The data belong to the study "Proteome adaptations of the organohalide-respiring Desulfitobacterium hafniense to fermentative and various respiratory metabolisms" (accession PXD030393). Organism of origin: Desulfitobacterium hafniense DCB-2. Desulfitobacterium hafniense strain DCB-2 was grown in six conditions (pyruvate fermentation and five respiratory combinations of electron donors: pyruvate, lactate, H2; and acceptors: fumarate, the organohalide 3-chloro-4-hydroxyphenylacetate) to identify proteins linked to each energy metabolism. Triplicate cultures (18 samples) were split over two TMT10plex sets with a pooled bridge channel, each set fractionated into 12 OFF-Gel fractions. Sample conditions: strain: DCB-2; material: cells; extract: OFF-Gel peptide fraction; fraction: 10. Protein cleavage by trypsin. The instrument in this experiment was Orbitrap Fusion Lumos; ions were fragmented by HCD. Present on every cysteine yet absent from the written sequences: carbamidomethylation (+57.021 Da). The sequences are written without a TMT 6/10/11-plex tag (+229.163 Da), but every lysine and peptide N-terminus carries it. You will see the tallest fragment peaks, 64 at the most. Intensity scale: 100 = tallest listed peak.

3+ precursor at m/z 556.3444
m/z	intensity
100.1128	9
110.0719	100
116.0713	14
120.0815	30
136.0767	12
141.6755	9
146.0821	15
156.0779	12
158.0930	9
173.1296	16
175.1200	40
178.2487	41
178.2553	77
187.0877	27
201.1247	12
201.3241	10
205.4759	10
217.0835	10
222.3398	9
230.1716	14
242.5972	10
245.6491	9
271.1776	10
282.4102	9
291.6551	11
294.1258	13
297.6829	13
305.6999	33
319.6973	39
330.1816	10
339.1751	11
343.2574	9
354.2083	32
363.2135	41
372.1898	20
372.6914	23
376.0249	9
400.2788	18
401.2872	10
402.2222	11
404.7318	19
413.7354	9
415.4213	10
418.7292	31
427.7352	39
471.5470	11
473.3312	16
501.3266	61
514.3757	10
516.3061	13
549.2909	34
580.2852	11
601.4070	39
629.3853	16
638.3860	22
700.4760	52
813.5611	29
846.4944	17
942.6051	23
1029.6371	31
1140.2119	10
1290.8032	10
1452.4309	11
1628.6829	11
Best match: IGTHSEIVSILLR
Certainty: confident, 99%
PTMs: only the fixed ones; Calculated monoisotopic mass: 1665.9980 Da; Precursor error: +8.0 ppm; Intensity explained: 53%; Bonds covered: 11 of 12; From protein: Metallophosphoesterase (Dhaf_3376, B8G2P4); Precursor neutral mass: 1666.011 Da; Stretches of unproven order: none
Identified fragments: 110.0719 (H immonium), 501.3266 (b3), 700.4760 (y6), 363.2135 (b5^2), 175.1200 (y1), 601.4070 (y5), 319.6973 (b4^2), 427.7352 (b6^2), 354.2083 (b5-H2O^2), 1029.6371 (y9), 418.7292 (b6-H2O^2), 813.5611 (y7), 942.6051 (y8), 638.3860 (b4), 400.2788 (b2), 173.1296 (int SI-CO), 473.3312 (a3), 230.1716 (intact tag), 201.1247 (int SI), 514.3757 (y4), 217.0835 (int SE), 401.2872 (y3), 271.1776 (y2-NH3), 343.2574 (b1), 158.0930 (y1-NH3)